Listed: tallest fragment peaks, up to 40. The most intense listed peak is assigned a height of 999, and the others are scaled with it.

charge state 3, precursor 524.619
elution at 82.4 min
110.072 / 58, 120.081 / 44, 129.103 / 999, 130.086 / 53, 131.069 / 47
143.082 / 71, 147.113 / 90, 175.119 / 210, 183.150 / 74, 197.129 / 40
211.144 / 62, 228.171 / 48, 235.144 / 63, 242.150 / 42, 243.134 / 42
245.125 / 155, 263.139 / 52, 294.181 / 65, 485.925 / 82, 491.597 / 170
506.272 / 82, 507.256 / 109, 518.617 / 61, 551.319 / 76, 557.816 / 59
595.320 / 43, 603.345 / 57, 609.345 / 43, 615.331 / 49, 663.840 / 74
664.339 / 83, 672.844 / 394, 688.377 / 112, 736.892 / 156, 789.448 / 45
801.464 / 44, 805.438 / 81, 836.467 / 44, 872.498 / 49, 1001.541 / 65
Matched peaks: imm(H) at 110.072, imm(F) at 120.081, y_1-H2O+ at 129.103, y_1-NH3+ at 130.086, y_1+ at 147.113, b_2-NH3+ at 211.144, b_2+ at 228.171, y_2+ at 294.181, y_12+++ at 491.597, parent-H2O+++ at 518.617, y_4+ at 551.319, y_9++ at 557.816, y_10++ at 615.331, y_11-H2O++ at 663.840, y_11-H2O++ iso1 at 664.339, y_11++ at 672.844, y_5+ at 688.377, y_12++ at 736.892, y_6+ at 801.464, y_7+ at 872.498, y_8+ at 1001.541
Suggested sequence: VKDDIEALHEKFK
Est. probability: 0.99
Modifications: none
Molecular formula: C71H114N18O22
Monoisotopic mass: 1570.8355 Da
Protein: Dynein heavy chain, cytoplasmic (Dhc64C, P37276)
Location: 606-618
Taxon: Drosophila melanogaster
Measured neutral mass: 1570.835 Da
Order not shown by the fragments: E10-K11

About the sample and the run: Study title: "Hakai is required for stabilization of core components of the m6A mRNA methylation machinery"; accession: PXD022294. organism=Drosophila melanogaster. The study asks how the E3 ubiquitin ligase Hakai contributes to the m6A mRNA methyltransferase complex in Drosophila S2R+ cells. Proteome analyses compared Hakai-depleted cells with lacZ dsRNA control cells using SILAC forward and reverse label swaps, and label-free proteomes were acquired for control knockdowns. Proteolytic enzyme: trypsin. For these measurements the instrument was Q Exactive Plus and fragmentation was done by HCD.